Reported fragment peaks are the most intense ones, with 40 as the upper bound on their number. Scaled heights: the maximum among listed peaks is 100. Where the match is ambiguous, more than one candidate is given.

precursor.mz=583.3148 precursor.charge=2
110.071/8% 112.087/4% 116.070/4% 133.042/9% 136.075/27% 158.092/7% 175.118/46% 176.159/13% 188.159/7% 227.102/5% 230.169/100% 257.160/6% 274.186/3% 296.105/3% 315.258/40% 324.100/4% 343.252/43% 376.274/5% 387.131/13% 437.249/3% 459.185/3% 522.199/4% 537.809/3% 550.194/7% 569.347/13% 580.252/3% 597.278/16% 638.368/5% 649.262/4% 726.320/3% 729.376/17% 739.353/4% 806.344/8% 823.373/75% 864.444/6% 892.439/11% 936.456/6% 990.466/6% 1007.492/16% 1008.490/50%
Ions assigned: 230.169 tag ion, 823.373 y6, 175.118 y1, 343.252 b1, 315.258 a1, 136.075 immonium Y, 729.376 b4, 597.278 y4, 569.347 b3, 387.131 int PEC[Carbamidomethyl], 892.439 b5, 133.042 immonium C(cam), 806.344 y6-NH3, 550.194 int PEC[Carbamidomethyl]Y, 158.092 y1-NH3, 864.444 a5, 257.160 y2-NH3, 227.102 int PE, 112.087 immonium R-NH3, 324.100 int C[Carbamidomethyl]Y, 649.262 int PEC[Carbamidomethyl]YV, 726.320 y5, 580.252 y4-NH3, 274.186 y2, 437.249 y3, 296.105 int C[Carbamidomethyl]Y-CO
Rank 1: [TMT6plex]-IPEC[Carbamidomethyl]YVR [99%]
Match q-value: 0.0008 | Species: Nematostella vectensis | Measured neutral mass: 1164.615 Da | Order not shown by the fragments: none

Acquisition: The biological source of the sample is Nematostella vectensis. Recorded for this sample: material: decellularized mesoglea (extracellular matrix). Enzyme: trypsin. What were the spectra measured on? Q Exactive.